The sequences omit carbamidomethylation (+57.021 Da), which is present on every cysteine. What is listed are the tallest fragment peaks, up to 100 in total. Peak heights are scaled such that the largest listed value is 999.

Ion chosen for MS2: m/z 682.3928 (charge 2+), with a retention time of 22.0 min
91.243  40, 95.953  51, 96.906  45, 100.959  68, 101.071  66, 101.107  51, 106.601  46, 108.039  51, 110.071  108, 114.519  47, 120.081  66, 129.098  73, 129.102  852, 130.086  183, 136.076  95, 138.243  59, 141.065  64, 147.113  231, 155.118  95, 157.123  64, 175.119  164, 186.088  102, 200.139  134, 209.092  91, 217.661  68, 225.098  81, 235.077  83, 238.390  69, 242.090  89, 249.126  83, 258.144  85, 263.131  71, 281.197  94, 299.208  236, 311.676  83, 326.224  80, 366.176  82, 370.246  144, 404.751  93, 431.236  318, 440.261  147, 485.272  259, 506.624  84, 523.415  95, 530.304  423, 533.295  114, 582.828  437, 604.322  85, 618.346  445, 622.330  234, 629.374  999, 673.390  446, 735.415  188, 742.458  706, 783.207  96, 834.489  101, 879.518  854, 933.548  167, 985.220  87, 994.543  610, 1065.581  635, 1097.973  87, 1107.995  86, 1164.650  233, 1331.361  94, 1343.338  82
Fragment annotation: {"101.107": "a1", "110.071": "Imm-H", "175.119": "y1", "186.088": "GAG internal", "200.139": "b2", "281.197": "b3-H2O", "299.208": "b3", "366.176": "DHI internal", "370.246": "b4", "431.236": "y5", "440.261": "y9(2+)", "485.272": "b5", "530.304": "y6", "533.295": "y11(2+)", "582.828": "y12(2+)", "604.322": "b6-H2O", "618.346": "y13(2+)", "622.330": "b6", "629.374": "y7", "673.390": "precursor-H2O(2+)", "735.415": "b7", "742.458": "y8", "834.489": "b8", "879.518": "y9", "933.548": "b9", "994.543": "y10", "1065.581": "y11", "1164.650": "y12"}
Candidates: {"KAVADHIVVGAGAR": 0.99}
PTMs: none | Mass error: -1.6 ppm | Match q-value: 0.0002

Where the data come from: The sample under study is from Prevotella intermedia ATCC 25611 = DSM 20706. Recorded for this sample: strain: ATCC 25611. Proteolytic enzyme: trypsin. Acquisition instrument: Orbitrap Fusion Lumos.